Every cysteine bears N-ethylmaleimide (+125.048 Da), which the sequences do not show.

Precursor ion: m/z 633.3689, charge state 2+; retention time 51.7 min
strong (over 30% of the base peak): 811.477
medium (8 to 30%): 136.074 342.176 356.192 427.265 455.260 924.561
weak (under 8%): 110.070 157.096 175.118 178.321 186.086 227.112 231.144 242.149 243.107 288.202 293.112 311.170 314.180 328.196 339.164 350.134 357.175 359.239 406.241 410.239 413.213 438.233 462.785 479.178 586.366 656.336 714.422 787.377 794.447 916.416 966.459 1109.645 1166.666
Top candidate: VGGQLPQNIALR, high, 99%
Mods: none; Precursor mass error: -1.5 ppm; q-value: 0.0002; Precursor neutral mass: 1264.723 Da; Peptide ends: one end was not made by the enzyme; Residues whose order the peaks leave open: G3-Q4, N8-I9
Matched peaks: 157.096 [b2] | 175.118 [y1] | 186.086 [GQ internal] | 242.149 [QL internal] | 243.107 [QN internal] | 288.202 [y2] | 314.180 [a4] | 342.176 [b4] | 356.192 [QNI internal] | 359.239 [y3] | 406.241 [y7^2] | 427.265 [a5] | 438.233 [b5-NH3] | 455.260 [b5] | 462.785 [y8^2] | 586.366 [y5] | 714.422 [y6] | 794.447 [y7-NH3] | 811.477 [y7] | 924.561 [y8] | 1109.645 [y10] | 1166.666 [y11]

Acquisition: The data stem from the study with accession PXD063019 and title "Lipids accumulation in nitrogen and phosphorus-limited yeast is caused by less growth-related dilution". Species in the dataset: Yarrowia lipolytica and Rhodotorula toruloides. Conditions of this sample: strain: IFO0880; material: cells; method: label-free data-dependent acquisition, Orbitrap Fusion Lumos. The proteins were cleaved with trypsin. The spectra were recorded with HCD fragmentation.